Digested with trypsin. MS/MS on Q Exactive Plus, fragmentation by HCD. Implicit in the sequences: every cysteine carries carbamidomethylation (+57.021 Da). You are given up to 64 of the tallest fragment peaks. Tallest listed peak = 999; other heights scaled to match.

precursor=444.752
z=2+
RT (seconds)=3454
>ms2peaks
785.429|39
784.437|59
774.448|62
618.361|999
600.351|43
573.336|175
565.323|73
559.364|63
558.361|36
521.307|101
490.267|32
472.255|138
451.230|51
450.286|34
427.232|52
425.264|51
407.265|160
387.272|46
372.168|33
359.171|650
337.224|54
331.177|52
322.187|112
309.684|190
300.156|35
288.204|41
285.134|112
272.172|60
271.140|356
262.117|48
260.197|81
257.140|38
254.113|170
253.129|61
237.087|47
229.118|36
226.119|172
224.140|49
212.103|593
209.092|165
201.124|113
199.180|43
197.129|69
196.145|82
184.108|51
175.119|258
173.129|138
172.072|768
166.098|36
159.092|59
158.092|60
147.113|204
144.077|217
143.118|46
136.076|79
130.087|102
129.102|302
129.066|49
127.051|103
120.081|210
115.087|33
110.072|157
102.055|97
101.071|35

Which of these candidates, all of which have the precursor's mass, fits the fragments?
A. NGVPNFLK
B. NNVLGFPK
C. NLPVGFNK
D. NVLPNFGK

NGVPNFLK, labeled A.

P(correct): 0.99
Ion assignments: y1 at 147.113, y2 at 260.197, y3 at 407.265, y4 at 521.307, y5 at 618.361, y5^2+ at 309.684, y7 at 774.448, b2 at 172.072, b3 at 271.140, y1-H2O at 129.102, y1-NH3 at 130.087, b3-H2O at 253.129, b3-NH3 at 254.113, a2 at 144.077, int. PN-CO at 184.108, int. VP at 197.129, int. PN at 212.103, int. NF at 262.117, int. PNF at 359.171, int. PNFL at 472.255, immonium F at 120.081